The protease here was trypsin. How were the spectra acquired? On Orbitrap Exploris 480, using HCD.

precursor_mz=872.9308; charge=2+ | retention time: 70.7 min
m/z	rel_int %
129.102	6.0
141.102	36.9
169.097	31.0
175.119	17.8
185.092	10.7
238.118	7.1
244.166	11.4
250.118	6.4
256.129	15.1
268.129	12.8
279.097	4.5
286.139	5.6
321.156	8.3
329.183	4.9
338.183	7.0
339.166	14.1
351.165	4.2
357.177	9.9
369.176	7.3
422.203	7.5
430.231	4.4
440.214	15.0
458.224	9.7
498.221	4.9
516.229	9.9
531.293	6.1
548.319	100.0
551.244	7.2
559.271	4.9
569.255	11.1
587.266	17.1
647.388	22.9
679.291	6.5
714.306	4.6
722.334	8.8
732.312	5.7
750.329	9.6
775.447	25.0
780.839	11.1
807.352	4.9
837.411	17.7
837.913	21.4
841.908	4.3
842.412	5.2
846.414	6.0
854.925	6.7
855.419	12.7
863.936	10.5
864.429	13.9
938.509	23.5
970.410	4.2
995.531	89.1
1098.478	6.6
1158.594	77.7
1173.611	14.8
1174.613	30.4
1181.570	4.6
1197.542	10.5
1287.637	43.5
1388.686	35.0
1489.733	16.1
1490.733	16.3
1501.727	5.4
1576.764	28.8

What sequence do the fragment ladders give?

The precursor sits at m/z 872.9308 with charge 2+, so the neutral mass is 1743.847 Da.

The y ladder begins at 19.018 (water plus a proton) and is read from the C-terminus:
y1 175.119: +156.101 = R
y2 338.183: +163.064 = Y
y4 548.319: +210.136 = a gap that could be L/I + P
y5 647.388: +99.069 = V
y6 775.447: +128.059 = Q
y7 938.509: +163.062 = Y
y8 995.531: +57.022 = G
y9 1158.594: +163.063 = Y
y10 1287.637: +129.043 = E
y11 1388.686: +101.049 = T
y12 1489.733: +101.047 = T
y13 1576.764: +87.031 = S
Taking the last y ion from MH+ leaves 168.09 = a gap that could be A + P

Take a proton (1.007) as the start and read the b series from the N-terminus:
b2 169.097: +168.090 = a gap that could be A + P
b3 256.129: +87.032 = S
b4 357.177: +101.048 = T
b5 458.224: +101.047 = T
b6 587.266: +129.042 = E
b7 750.329: +163.063 = Y
b8 807.352: +57.023 = G
b9 970.410: +163.058 = Y
b10 1098.478: +128.068 = Q
b11 1197.542: +99.064 = V

Putting the steps together: [168.090]STTEYGYQV[210.136]YR. This is not a full sequence.

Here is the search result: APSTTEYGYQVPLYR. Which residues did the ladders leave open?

AP weighs 168.090, for the gap of 168.090.
PL weighs 210.137, for the gap of 210.136.
The whole peptide comes to 1743.847 Da, against 1743.847 measured.

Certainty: 0.99
Peak labels: 548.319 is y4, 995.531 is y8, 1158.594 is y9, 1287.637 is y10, 141.102 is a2, 1388.686 is y11, 169.097 is b2, 1576.764 is y13, 775.447 is y6, 938.509 is y7, 647.388 is y5, 837.913 is y14^2 isotope, 175.119 is y1, 837.411 is y14^2, 587.266 is b6, 1490.733 is y12 isotope, 1489.733 is y12, 256.129 is b3, 440.214 is b5-18, 339.166 is b4-18, 268.129 is int(PST-18), 569.255 is b6-18, 185.092 is int(PS), 1197.542 is b11, 516.229 is int(PSTTE), 357.177 is b4, 458.224 is b5, 750.329 is b7, 722.334 is a7, 321.156 is y2-17, 238.118 is b3-18, 338.183 is y2, 1098.478 is b10, 679.291 is int(PSTTEY), 531.293 is y4-17, 732.312 is b7-18, 286.139 is int(PST), 807.352 is b8, 329.183 is a4, 559.271 is a6, 430.231 is a5, 970.410 is b9